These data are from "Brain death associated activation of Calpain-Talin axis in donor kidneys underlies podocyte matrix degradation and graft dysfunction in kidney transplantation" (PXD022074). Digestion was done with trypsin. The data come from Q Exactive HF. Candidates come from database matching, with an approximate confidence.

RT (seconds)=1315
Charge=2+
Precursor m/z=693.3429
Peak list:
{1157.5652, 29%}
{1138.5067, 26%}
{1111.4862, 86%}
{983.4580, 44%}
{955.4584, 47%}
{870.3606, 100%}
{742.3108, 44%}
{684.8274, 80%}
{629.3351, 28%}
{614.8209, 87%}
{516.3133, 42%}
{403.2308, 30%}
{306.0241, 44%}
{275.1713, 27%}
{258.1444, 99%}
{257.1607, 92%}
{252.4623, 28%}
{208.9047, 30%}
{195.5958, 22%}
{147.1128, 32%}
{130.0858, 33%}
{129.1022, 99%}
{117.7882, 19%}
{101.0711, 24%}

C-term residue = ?
Lysine, written K.

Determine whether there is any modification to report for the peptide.
Yes, it carries acetylation on the N-terminus.

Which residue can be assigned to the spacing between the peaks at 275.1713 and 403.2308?
The gap is 128.0595, which matches glutamine (Q), residue mass 128.0586.

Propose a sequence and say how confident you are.
  [+42.0106]-DQDRGQQLQQK | 0.90

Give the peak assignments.
101.07  immonium Q
129.10  y1-H2O
130.09  y1-NH3
147.11  y1
257.16  y2-H2O
258.14  y2-NH3
275.17  y2
403.23  y3
516.31  y4
614.82  y10++
684.83  parent-NH3++
742.31  b6
870.36  b7
955.46  a8
983.46  b8

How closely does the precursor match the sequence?
The deviation from the calculated m/z of 693.3420 is +1.3 ppm.

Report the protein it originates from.
Secernin-2 (SCRN2, Q96FV2), residues 372 to 382.